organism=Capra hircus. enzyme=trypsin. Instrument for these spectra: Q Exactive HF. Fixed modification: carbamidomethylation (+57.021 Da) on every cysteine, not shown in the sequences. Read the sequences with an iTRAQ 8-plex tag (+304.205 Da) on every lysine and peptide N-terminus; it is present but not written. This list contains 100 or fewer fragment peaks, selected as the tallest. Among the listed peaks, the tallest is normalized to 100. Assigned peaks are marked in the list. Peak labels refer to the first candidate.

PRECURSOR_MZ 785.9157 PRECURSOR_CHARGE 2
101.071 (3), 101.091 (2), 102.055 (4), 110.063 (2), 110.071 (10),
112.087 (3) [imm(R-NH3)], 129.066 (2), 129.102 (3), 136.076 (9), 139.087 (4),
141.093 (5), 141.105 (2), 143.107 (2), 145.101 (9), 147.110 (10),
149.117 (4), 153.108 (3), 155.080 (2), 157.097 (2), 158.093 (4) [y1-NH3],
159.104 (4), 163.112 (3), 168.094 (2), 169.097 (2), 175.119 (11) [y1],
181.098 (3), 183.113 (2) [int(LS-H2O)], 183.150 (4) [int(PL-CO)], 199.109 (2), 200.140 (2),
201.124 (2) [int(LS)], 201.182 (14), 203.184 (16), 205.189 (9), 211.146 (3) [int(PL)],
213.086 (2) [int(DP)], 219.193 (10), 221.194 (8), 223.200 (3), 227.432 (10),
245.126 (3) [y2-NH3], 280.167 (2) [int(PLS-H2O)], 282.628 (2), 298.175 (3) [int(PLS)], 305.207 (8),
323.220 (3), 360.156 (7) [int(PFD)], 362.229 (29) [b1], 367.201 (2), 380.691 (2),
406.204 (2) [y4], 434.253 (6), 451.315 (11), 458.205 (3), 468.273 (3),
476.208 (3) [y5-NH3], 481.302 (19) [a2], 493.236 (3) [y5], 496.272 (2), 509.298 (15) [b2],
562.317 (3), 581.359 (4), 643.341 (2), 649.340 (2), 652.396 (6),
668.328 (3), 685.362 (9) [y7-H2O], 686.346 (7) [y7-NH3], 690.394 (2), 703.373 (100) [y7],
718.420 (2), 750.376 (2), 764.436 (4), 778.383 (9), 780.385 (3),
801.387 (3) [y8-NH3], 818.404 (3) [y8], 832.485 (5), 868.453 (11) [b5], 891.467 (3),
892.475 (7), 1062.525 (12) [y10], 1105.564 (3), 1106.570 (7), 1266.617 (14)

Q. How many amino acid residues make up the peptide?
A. The peptide is 12 residues long.

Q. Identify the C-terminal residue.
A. Arginine, i.e. R.

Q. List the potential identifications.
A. {"GFPFDPLSSGSR": "90%"}

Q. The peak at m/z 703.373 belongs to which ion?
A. m/z 703.373: y7, the last 7 residues (PLSSGSR), charge 1+.

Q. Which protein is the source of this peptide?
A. Palmitoyltransferase (ZDHHC5, A0A8C2PHD9), residues 440 to 451.